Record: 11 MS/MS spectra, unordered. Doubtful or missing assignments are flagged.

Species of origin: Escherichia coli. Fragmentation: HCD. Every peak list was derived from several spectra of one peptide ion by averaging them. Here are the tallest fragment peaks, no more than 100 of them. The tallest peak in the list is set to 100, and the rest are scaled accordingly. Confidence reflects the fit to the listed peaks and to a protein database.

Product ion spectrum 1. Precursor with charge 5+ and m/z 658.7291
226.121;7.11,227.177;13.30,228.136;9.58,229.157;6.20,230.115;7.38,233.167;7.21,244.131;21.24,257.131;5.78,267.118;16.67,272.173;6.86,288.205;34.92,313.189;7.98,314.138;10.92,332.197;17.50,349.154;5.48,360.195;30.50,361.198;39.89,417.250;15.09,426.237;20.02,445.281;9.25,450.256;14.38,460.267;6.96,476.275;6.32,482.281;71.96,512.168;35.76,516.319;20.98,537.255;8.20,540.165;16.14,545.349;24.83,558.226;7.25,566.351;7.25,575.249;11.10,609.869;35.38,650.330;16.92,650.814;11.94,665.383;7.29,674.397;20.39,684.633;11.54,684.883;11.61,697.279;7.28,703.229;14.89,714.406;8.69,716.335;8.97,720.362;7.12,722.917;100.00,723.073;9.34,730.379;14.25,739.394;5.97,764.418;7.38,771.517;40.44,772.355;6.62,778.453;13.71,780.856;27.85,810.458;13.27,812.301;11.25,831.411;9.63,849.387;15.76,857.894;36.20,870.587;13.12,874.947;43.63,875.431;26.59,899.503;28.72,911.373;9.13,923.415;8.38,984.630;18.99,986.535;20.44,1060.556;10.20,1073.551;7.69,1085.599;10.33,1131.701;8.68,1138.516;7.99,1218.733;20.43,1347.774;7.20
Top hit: MYKNIVDGNHQMEPGMPESFNVLLKEIR (prob. 0.99)
Modified residues: none
Formula: C144H229N39O43S3
Matched intensity: 51%
Interpreted peaks:
227.177: LL internal
228.136: NI internal
267.118: a2
288.205: y2
314.138: PES internal
349.154: SFN internal
417.250: y3
482.281: y12^3+
537.255: b4
545.349: y4
566.351: y9^2+
575.249: PESFN internal
609.869: y10^2+
650.330: b5
650.814: b11^2+
665.383: y11-H2O^2+
674.397: y11^2+
714.406: y12-NH3^2+
716.335: b12^2+
722.917: y12^2+
771.517: y6
780.856: b13^2+
849.387: b15-NH3^2+
857.894: b15^2+
870.587: y7
923.415: b16^2+
984.630: y8
1131.701: y9
1218.733: y10
1347.774: y11

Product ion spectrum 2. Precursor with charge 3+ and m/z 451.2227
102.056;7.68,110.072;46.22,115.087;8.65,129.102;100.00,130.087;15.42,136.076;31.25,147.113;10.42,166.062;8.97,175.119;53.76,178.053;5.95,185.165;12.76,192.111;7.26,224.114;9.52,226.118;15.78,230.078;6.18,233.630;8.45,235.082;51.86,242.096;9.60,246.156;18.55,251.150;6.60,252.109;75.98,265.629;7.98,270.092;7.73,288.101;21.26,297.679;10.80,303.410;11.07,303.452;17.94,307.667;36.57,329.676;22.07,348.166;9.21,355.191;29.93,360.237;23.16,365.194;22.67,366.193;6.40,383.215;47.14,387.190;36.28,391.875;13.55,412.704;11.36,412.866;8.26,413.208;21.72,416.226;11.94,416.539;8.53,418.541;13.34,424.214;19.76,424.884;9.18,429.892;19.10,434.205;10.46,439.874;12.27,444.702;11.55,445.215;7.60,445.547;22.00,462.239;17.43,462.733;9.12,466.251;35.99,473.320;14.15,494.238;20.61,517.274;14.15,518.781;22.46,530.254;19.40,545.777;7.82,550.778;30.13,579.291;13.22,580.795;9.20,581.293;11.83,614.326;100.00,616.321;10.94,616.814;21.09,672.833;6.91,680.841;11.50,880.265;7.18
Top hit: NHLVDDKM[Oxidation]HAR (prob. 0.99)
Modified residues: oxidation on M8
Formula: C55H90N20O18S
Matched intensity: 52%
Interpreted peaks:
110.072: Imm-H
175.119: y1
192.111: y3^2+
224.114: a2
233.630: y4-CH4SO^2+
235.082: b2-NH3
246.156: y2
252.109: b2
265.629: y4^2+
297.679: y5-CH4SO^2+
329.676: y5^2+
348.166: b3-NH3
355.191: y6-CH4SO^2+
365.194: b3
366.193: y3-NH3
383.215: y3
387.190: y6^2+
412.704: y7-CH4SO^2+
413.208: y10^3+
429.892: parent-CH4SO^3+
444.702: y7^2+
445.215: parent-H2O^3+
445.547: parent-NH3^3+
462.239: y8-CH4SO^2+
462.733: y8-CH4SO^2+ iso1
466.251: y4-CH4SO
494.238: y8^2+
518.781: y9-CH4SO^2+
530.254: y4
550.778: y9^2+
579.291: b5

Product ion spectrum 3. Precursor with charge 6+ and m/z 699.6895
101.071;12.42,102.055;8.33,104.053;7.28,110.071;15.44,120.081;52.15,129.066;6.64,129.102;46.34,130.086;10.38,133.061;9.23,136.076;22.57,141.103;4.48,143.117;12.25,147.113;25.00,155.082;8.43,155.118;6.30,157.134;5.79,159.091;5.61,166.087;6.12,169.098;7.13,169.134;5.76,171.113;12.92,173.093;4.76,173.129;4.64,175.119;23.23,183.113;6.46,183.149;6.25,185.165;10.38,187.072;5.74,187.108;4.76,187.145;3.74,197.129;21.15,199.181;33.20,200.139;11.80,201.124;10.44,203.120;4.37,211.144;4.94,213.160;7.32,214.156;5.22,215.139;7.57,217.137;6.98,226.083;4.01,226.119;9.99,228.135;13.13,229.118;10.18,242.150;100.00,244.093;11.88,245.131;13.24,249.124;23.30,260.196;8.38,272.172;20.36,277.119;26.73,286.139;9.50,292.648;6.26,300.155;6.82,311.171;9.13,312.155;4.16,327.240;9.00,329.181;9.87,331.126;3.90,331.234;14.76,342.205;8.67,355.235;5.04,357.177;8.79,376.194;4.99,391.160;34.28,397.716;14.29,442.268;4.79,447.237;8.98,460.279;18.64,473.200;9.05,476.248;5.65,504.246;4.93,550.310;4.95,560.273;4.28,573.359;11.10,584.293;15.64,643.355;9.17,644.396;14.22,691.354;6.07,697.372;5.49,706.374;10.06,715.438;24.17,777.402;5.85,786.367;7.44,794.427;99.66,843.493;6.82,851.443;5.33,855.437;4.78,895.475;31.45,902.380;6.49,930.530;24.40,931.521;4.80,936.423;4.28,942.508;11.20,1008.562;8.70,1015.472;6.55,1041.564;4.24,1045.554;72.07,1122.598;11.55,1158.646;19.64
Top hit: NYHLLNEAAFEQM[Oxidation]KN[Deamidated]GVM[Oxidation]IVNTSRGALIDSQAAIEALK (prob. 0.55); else N[Deamidated]YHLLNEAAFEQM[Oxidation]KNGVM[Oxidation]IVNTSRGALIDSQAAIEALK (prob. 0.15); else NYHLLN[Deamidated]EAAFEQM[Oxidation]KNGVM[Oxidation]IVNTSRGALIDSQAAIEALK (prob. 0.10); else NYHLLNEAAFEQM[Oxidation]KNGVM[Oxidation]IVN[Deamidated]TSRGALIDSQAAIEALK (prob. 0.05)
Same sequence; the site is what is uncertain.
Interpreted peaks for the leading candidate:
101.071: Imm-Q
102.055: Imm-E
104.053: Imm-M
110.071: Imm-H
120.081: Imm-F
129.102: y1-H2O
130.086: y1-NH3
136.076: Imm-Y
147.113: y1
242.150: GAL internal
260.196: y2
331.126: DSQ internal
331.234: y3
342.205: LID internal
355.235: GALI internal
357.177: LNE internal
391.160: M[Oxidation]KN[Deamidated] internal
442.268: y4-H2O
460.279: y4
573.359: y5
644.396: y6
715.438: y7
843.493: y8
930.530: y9
931.521: y9 iso1
1045.554: y10
1158.646: y11

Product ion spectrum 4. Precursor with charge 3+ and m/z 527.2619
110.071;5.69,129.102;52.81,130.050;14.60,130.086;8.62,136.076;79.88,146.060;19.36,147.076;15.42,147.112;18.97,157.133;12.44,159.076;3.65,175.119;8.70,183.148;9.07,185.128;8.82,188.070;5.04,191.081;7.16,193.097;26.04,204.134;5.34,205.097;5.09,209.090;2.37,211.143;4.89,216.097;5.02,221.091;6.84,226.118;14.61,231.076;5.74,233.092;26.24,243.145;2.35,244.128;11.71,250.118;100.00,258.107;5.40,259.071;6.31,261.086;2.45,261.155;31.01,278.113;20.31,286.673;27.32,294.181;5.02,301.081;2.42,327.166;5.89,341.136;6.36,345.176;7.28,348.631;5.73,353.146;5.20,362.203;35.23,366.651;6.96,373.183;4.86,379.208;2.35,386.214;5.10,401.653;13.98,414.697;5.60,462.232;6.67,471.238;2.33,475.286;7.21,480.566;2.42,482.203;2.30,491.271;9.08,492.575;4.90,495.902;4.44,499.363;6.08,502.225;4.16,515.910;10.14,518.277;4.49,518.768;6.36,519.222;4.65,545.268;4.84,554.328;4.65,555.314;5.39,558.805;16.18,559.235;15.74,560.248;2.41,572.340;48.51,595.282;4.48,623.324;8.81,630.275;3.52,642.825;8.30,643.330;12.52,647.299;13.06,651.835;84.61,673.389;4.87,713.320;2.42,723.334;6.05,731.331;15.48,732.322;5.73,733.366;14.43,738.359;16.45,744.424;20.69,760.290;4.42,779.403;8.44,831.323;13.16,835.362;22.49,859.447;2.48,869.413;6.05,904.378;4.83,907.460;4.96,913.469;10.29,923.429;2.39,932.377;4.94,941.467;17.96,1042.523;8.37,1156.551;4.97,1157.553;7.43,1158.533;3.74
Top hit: NYGETRN[Deamidated]ATPITNK (prob. 0.99)
Modified residues: deamidation on N7
Formula: C66H106N20O25
Matched intensity: 58%
Interpreted peaks:
129.102: y1-H2O
130.086: y1-NH3
136.076: Imm-Y
147.112: y1
183.148: PI-CO internal
193.097: YG-CO internal
211.143: PI internal
216.097: TN internal
221.091: YG internal
243.145: y2-H2O
244.128: y2-NH3
250.118: a2
261.086: b2-NH3
261.155: y2
278.113: b2
286.673: y5^2+
345.176: y3-NH3
362.203: y3
373.183: TRN[Deamidated] internal
475.286: y4
502.225: ETRN[Deamidated] internal
554.328: y5-H2O
555.314: y5-NH3
558.805: y10^2+
572.340: y5
623.324: y11^2+
642.825: y12-H2O^2+
643.330: y12-H2O^2+ iso1
651.835: y12^2+
673.389: y6
733.366: y13^2+
744.424: y7
859.447: y8

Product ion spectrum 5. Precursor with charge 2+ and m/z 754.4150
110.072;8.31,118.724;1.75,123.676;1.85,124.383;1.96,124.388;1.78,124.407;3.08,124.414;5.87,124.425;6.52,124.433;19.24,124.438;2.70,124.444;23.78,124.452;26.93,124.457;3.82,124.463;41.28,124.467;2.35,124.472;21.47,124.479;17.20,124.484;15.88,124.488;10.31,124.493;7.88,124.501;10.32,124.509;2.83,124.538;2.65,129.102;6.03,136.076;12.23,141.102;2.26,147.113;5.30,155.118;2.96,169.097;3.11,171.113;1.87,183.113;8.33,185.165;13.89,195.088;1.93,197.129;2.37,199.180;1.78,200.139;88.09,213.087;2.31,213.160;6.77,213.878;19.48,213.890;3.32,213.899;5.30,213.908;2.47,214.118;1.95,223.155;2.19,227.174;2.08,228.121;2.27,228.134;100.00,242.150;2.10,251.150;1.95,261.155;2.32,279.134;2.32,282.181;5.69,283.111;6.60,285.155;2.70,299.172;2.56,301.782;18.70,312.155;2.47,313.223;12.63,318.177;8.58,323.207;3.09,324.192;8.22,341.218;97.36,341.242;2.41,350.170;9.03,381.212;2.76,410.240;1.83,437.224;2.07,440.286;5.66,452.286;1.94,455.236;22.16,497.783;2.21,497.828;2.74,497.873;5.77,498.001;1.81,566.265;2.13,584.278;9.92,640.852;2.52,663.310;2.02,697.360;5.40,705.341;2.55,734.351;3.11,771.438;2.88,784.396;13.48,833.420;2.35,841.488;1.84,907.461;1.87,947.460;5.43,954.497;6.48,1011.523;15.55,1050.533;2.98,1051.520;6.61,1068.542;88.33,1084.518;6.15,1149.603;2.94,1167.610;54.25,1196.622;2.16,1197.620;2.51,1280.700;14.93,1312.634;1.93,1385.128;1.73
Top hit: NLLVGGGLSIEHGNK (prob. 0.99)
Modified residues: none
Formula: C65H110N20O21
Matched intensity: 61%
Interpreted peaks:
110.072: Imm-H
129.102: y1-H2O
147.113: y1
171.113: GL internal
185.165: LV-CO internal
195.088: HG internal
199.180: LL-CO internal
200.139: a2
213.160: LV internal
214.118: VGG internal
227.174: LL internal
228.134: b2
261.155: y2
285.155: GGGL internal
313.223: a3
318.177: y3
323.207: b3-H2O
324.192: b3-NH3
341.218: b3
437.224: y4-H2O
440.286: b4
455.236: y4
566.265: y5-H2O
584.278: y5
640.852: y13^2+
697.360: y6
784.396: y7
954.497: y9
1011.523: y10
1050.533: y11-H2O
1051.520: y11-NH3
1068.542: y11
1149.603: y12-H2O
1167.610: y12
1280.700: y13

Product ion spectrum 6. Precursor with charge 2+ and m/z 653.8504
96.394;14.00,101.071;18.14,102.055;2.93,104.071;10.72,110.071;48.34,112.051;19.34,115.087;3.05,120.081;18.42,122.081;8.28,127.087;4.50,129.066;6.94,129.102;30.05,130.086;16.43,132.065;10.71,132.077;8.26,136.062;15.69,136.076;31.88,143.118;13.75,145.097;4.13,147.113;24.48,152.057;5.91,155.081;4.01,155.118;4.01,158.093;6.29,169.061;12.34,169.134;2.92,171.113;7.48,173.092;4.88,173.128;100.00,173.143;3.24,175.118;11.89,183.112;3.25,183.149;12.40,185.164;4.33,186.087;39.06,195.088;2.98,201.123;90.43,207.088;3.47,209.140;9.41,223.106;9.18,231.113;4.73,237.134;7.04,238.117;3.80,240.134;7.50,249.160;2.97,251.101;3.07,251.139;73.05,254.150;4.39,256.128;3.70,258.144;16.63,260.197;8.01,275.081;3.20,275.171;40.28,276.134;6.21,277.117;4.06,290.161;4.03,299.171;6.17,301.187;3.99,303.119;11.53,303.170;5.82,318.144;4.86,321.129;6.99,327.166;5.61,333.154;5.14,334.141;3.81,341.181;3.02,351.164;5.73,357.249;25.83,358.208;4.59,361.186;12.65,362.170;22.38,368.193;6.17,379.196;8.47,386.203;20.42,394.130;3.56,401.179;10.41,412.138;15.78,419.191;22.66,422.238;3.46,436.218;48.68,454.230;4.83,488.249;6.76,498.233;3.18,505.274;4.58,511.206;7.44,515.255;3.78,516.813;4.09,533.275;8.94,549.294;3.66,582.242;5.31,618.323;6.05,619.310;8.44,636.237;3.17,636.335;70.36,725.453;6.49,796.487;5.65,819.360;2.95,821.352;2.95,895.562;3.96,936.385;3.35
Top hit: NC[Carbamidomethyl]HVAPASLPLK (prob. 0.99)
Modified residues: carbamidomethylation on C2
Formula: C57H95N17O16S
Matched intensity: 19%
Interpreted peaks:
110.071: Imm-H
129.102: y1-H2O
130.086: y1-NH3
147.113: y1
260.197: y2
275.081: b2
357.249: y3
394.130: b3-H2O
412.138: b3
419.191: b8^2+
511.206: b4
515.255: b10-H2O^2+
516.813: y10^2+
582.242: b5
725.453: y7
796.487: y8
819.360: b8-H2O
895.562: y9

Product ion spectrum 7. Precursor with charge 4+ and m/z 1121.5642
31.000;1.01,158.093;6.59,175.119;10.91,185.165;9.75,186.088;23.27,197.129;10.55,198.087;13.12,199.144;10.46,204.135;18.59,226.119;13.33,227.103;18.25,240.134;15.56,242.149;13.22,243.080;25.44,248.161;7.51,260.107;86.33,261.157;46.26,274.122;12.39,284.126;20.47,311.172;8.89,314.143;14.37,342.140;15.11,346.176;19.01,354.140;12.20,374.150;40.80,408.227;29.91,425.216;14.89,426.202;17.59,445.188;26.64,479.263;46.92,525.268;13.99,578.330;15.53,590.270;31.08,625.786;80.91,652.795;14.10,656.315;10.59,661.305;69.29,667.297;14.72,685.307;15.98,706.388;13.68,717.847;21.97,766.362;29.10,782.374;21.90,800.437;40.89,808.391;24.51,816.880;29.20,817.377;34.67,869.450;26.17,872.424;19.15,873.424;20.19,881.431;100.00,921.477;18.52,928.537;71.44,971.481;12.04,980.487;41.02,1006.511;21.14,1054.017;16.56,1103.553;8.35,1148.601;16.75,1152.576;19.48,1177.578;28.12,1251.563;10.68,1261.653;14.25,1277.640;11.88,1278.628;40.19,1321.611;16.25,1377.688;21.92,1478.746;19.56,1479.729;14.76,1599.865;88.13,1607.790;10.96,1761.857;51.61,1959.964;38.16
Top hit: MQNAGSLVVLGSINADHILN[Deamidated]LQSFPTPGETVTGNHYQVAFGGK (prob. 0.45); else MQNAGSLVVLGSIN[Deamidated]ADHILNLQSFPTPGETVTGNHYQVAFGGK (prob. 0.40)
Same sequence; the site is what is uncertain.
Interpreted peaks for the leading candidate:
158.093: NA-CO internal
186.088: NA internal
199.144: VV internal
204.135: y2
240.134: y5^2+
242.149: LQ internal
243.080: b2-NH3
260.107: b2
261.157: y3
284.126: PGE internal
314.143: QNA internal
346.176: FPT internal
374.150: b3
408.227: y4
445.188: b4
479.263: y5
578.330: y6
685.307: b7-NH3
706.388: y7
869.450: y8
872.424: y17-H2O^2+
881.431: y17^2+
971.481: y19-H2O^2+
980.487: y19^2+
1006.511: y9
1054.017: y20^2+
1177.578: y11
1278.628: y12
1377.688: y13
1478.746: y14
1479.729: y14 iso1
1607.790: y15
1761.857: y17
1959.964: y19

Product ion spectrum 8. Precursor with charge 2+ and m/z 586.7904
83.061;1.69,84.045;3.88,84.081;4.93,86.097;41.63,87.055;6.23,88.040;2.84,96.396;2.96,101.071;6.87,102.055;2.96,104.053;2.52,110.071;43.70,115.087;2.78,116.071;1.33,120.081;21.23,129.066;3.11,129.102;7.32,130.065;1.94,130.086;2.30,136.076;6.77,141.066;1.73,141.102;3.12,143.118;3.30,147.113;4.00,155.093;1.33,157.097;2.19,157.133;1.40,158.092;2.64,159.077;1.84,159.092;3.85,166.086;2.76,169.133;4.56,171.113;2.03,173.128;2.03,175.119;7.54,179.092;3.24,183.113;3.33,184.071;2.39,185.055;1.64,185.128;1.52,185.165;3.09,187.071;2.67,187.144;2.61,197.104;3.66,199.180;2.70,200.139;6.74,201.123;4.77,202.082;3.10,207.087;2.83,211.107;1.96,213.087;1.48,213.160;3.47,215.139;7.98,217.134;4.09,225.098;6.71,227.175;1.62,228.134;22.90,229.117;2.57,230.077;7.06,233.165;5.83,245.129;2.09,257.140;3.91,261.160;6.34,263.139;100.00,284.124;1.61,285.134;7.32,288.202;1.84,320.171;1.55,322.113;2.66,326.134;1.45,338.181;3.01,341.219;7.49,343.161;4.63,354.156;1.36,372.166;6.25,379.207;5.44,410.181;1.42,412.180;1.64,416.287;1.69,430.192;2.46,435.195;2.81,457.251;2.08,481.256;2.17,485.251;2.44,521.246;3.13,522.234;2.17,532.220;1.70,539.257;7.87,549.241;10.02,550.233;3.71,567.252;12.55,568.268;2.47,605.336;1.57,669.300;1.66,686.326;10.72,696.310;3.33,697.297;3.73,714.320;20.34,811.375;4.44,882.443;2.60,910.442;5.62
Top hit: NDLSHFPVPF (prob. 0.99)
Modified residues: none
Formula: C56H77N13O15
Matched intensity: 63%
Interpreted peaks:
86.097: Imm-L/I
87.055: a1
88.040: Imm-D
110.071: Imm-H
120.081: Imm-F
166.086: y1
173.128: LS-CO internal
183.113: LS-H2O internal
197.104: SH-CO internal
201.123: LS internal
202.082: a2
207.087: SH-H2O internal
225.098: SH internal
229.117: DL internal
230.077: b2
245.129: y2-H2O
257.140: HF-CO internal
263.139: y2
285.134: HF internal
320.171: LSH-H2O internal
326.134: b3-NH3
338.181: LSH internal
343.161: b3
354.156: SHF-H2O internal
372.166: SHF internal
412.180: b4-H2O
430.192: b4
481.256: HFPV internal
485.251: LSHF internal
539.257: a5
549.241: b5-H2O
567.252: b5
686.326: a6
696.310: b6-H2O
697.297: b6-NH3
714.320: b6
811.375: b7
882.443: a8
910.442: b8

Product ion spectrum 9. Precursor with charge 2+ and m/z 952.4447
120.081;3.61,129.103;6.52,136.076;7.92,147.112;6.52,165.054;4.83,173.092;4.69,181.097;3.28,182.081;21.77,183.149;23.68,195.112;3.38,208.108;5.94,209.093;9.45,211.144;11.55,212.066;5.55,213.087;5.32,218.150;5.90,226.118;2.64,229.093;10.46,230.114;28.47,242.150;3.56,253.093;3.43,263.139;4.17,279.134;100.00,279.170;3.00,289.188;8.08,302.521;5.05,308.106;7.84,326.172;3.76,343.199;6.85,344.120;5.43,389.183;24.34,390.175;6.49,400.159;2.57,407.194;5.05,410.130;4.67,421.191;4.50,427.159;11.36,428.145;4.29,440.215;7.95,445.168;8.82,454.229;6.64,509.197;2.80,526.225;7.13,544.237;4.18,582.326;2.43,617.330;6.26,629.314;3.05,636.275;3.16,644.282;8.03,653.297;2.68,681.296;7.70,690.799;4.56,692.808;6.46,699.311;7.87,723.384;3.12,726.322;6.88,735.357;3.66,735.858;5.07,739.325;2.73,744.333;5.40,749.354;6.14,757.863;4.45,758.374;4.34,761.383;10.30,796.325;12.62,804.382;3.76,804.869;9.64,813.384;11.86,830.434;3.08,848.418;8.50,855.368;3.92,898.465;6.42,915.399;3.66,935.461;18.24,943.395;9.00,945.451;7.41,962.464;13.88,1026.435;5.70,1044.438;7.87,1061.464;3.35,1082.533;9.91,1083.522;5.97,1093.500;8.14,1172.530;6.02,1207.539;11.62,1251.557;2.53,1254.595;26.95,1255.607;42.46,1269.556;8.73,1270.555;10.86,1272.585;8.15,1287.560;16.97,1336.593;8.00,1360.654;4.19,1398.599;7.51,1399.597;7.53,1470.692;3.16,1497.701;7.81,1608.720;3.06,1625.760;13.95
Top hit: NNDTVHDFTKDPIQPY (prob. 0.99)
Modified residues: none
Formula: C84H122N22O29
Matched intensity: 52%
Interpreted peaks:
120.081: Imm-F
136.076: Imm-Y
182.081: y1
183.149: PI-CO internal
211.144: PI internal
212.066: b2-NH3
213.087: DP internal
226.118: QP internal
229.093: b2
242.150: IQ internal
253.093: HD internal
279.134: y2
326.172: DPI internal
344.120: b3
389.183: y3-H2O
400.159: HDF internal
407.194: y3
427.159: b4-H2O
428.145: b4-NH3
445.168: b4
454.229: DPIQ internal
526.225: b5-H2O
544.237: b5
617.330: y5
644.282: b11^2+
653.297: a6
681.296: b6
692.808: b12^2+
749.354: b13^2+
796.325: b7
804.382: b14-H2O^2+
804.869: b14-NH3^2+
813.384: b14^2+
915.399: a8
943.395: b8
1026.435: b9-H2O
1044.438: b9
1172.530: b10
1269.556: b11-H2O
1270.555: b11-H2O iso1
1287.560: b11
1360.654: y11
1497.701: b13
1608.720: b14-NH3
1625.760: b14

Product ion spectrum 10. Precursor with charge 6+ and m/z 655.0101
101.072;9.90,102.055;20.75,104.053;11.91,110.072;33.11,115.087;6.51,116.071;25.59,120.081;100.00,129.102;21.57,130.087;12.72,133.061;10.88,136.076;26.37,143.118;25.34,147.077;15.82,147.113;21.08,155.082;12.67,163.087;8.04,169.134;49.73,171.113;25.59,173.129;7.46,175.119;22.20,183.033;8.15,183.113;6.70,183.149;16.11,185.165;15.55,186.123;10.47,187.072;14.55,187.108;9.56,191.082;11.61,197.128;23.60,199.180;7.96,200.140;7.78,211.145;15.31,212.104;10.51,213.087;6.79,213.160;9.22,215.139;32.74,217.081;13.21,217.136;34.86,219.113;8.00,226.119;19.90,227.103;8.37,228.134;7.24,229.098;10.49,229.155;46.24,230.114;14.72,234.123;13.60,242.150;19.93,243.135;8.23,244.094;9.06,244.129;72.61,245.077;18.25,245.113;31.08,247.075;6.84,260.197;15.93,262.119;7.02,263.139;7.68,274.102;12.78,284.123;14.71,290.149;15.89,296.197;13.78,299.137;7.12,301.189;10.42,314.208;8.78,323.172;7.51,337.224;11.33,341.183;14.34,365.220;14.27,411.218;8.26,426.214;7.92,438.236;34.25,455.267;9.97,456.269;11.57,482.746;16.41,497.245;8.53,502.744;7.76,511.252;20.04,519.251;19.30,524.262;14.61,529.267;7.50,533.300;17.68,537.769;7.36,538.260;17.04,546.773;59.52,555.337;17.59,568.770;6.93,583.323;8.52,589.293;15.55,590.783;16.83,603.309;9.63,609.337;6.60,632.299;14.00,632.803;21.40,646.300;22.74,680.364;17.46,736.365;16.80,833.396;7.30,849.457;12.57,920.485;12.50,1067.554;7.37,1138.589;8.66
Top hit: NFLHTTHLLSPNTHTTNILLDRYDISNIFSGEIK (prob. 0.60)
Interpreted peaks:
102.055: Imm-E
110.072: Imm-H
120.081: Imm-F
129.102: y1-H2O
130.087: y1-NH3
136.076: Imm-Y
147.113: y1
186.123: y3-H2O^2+
234.123: a2
260.197: y2
262.119: b2
274.102: SGE internal
296.197: LLS-H2O internal
299.137: SPN internal
314.208: LLS internal
426.214: b7^2+
482.746: b8^2+
533.300: y5
603.309: y11-NH3^2+
680.364: y6
833.396: b7-H2O
1138.589: y30^3+

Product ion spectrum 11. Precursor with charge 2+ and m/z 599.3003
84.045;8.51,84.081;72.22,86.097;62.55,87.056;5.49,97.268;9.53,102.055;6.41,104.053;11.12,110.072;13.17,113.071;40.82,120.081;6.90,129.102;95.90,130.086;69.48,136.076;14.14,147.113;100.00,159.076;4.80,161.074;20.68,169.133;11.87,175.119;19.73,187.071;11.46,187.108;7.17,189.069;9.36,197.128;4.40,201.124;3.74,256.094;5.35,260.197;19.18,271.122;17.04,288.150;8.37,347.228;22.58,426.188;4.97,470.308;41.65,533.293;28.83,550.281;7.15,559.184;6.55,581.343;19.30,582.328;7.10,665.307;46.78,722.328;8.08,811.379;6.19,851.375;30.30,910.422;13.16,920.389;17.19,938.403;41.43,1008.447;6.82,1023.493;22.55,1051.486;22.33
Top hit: MRVYDGESLK (prob. 0.99)
Modified residues: none
Formula: C51H84N14O17S
Matched intensity: 75%
Interpreted peaks:
84.045: Imm-E-H2O
84.081: Imm-K-NH3
86.097: Imm-L/I
102.055: Imm-E
104.053: Imm-M
129.102: y1-H2O
130.086: y1-NH3
136.076: Imm-Y
147.113: y1
159.076: GE-CO internal
187.071: GE internal
201.124: SL internal
260.197: y2
271.122: b2-NH3
288.150: b2
347.228: y3
426.188: b7^2+
533.293: y5
550.281: b4
665.307: b5
722.328: b6
811.379: y7
851.375: b7
920.389: b8-H2O
938.403: b8
1023.493: a9
1051.486: b9